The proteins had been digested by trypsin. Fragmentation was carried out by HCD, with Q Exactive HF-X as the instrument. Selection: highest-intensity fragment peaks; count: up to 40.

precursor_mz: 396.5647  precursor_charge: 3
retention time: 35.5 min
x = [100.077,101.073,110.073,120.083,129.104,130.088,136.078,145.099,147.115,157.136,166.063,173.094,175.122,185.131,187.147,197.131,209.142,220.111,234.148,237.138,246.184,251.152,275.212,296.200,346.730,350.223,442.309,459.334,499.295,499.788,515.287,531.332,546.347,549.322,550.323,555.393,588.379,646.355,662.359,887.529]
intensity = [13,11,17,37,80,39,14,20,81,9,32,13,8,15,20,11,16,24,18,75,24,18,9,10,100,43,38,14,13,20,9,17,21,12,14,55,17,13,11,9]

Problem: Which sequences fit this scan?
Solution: ATQDALEALKK (prob. 99%)

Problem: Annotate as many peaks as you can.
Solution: imm Q = 101.073 | y1-H2O = 129.104 | y1-NH3 = 130.088 | a2 = 145.099 | y1 = 147.115 | b2 = 173.094 | y2 = 275.212 | y4-NH3 = 442.309 | y4 = 459.334 | y9-H2O++ = 499.295 | y9-NH3++ = 499.788 | y5 = 588.379 | y8 = 887.529

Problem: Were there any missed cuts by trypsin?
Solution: The enzyme failed to cut after K10, giving a count of 1.

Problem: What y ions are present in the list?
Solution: y1, y2, y4, y5 and y8.

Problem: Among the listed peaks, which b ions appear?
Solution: b2.